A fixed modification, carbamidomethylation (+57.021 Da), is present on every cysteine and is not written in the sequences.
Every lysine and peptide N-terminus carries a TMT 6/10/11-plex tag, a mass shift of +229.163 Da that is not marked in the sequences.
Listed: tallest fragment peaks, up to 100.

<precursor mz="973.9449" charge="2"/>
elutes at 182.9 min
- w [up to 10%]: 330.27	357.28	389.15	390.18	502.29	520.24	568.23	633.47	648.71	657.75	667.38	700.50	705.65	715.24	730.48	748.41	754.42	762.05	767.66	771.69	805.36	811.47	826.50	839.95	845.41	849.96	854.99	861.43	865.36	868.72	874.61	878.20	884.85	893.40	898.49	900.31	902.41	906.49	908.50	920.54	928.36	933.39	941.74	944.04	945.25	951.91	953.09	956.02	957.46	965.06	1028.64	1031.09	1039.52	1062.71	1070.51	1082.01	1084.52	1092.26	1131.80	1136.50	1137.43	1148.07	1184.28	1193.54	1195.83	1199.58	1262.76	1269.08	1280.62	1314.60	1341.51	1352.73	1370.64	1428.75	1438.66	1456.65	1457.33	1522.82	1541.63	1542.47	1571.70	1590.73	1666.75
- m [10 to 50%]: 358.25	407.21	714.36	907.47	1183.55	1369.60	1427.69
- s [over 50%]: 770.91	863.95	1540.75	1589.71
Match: QPPDSGPMCDLLWSD (99%)
Intensity explained: 40% | Bonds covered: 8 of 14 | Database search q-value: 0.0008 | Protein: Serine/threonine-protein phosphatase 5 (PPP5C, P53041) | Residues: 374-388 | Termini: one end was not made by the enzyme
Peak assignments: 330.27 = a1, 358.25 = b1, 389.15 = y3-H2O, 407.21 = y3, 520.24 = y4, 667.38 = b4, 748.41 = y6, 754.42 = b5, 811.47 = b6, 965.06 = prec-H2O^2, 1136.50 = y9, 1137.43 = y9 iso1, 1193.54 = y10, 1199.58 = b9, 1280.62 = y11, 1314.60 = b10, 1427.69 = b11, 1428.75 = b11 iso1, 1540.75 = b12, 1541.63 = b12 iso1, 1571.70 = y14-H2O, 1589.71 = y14, 1590.73 = y14 iso1

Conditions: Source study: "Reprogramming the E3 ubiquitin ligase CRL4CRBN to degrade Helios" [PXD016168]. Material from Homo sapiens was analysed. Sample details: run type: fraction series; strain: Jurkat; material: cells; health: T-cell acute lymphoblastic leukemia cell line; time: 4 hours; tmt channels: vehicle (DMSO) x3, ALV1 1 µM, ALV2 1 µM; fraction: 23. The proteins underwent trypsin digestion. These are CID spectra acquired on Orbitrap Fusion Lumos. Fragment m/z values are accurate only to about 0.5.